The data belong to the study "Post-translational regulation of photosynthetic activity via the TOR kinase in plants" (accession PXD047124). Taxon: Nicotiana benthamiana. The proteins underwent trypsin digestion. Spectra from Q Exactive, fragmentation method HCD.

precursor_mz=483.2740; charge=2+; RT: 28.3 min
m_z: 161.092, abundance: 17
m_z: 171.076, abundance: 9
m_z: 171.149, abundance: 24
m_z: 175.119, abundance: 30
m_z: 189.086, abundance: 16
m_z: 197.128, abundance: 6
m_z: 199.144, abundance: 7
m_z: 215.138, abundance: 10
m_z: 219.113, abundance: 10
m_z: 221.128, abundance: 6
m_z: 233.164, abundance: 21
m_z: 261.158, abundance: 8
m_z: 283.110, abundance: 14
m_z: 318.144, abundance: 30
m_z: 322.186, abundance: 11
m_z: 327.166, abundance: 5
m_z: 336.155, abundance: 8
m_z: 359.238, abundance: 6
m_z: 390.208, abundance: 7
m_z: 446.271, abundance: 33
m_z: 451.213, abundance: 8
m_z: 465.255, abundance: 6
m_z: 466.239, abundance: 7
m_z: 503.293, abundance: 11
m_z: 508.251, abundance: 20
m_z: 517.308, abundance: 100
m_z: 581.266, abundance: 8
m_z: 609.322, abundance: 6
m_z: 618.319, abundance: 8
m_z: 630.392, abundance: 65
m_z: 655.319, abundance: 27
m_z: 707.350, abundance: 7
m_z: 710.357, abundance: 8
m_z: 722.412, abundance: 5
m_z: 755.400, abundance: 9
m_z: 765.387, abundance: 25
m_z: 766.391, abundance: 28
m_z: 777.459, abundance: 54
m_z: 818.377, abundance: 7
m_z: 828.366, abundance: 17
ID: STFLASAIR - firm, 99%
Molecular formula: C43H72N12O13 | Calculated monoisotopic mass: 964.5342 Da | Precursor error: -0.8 ppm | Bond coverage: 6 of 8 | Order taken from the database: S1-T2, A7-I8
Matched peaks: {"a2": 161.092, "b2-18": 171.076, "y1": 175.119, "b2": 189.086, "FL-28 internal": 233.164, "FL internal": 261.158, "b3-18": 318.144, "b3": 336.155, "y3": 359.238, "y4": 446.271, "y5": 517.308, "y6": 630.392, "y7": 777.459}